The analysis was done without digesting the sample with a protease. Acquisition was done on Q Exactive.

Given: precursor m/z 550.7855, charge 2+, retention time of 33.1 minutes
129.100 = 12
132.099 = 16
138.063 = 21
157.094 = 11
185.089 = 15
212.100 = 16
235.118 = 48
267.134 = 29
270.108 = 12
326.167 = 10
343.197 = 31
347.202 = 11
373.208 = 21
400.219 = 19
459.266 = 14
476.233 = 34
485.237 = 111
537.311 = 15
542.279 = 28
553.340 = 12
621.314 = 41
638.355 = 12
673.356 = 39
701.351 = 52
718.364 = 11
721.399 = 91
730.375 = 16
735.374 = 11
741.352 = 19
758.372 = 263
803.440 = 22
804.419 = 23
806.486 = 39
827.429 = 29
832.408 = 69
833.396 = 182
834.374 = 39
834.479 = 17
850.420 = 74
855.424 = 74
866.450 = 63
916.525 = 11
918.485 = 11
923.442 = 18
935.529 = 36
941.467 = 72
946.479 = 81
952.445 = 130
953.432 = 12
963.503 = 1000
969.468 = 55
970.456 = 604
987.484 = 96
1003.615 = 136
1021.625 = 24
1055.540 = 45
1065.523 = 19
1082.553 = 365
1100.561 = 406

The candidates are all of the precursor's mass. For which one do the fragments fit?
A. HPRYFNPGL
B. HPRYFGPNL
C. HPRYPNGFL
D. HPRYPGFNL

B, that is, HPRYFGPNL. Matched b and y ions by option: 8 for A, 11 for B, 7 for C and 8 for D.

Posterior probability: 99%
Peak labels: [(132.099, "y_1"), (235.118, "b_2"), (326.167, "y_3-NH3"), (343.197, "y_3"), (373.208, "b_3-H2O"), (400.219, "y_4"), (476.233, "b_8-H2O++"), (485.237, "b_8++"), (621.314, "PRYFG internal"), (673.356, "a_5"), (701.351, "b_5"), (718.364, "PRYFGP internal"), (730.375, "a_6"), (741.352, "b_6-NH3"), (758.372, "b_6"), (827.429, "a_7"), (855.424, "b_7"), (866.450, "y_7"), (941.467, "a_8"), (946.479, "y_8-NH3"), (952.445, "b_8-NH3"), (963.503, "y_8"), (969.468, "b_8"), (1100.561, "precursor")]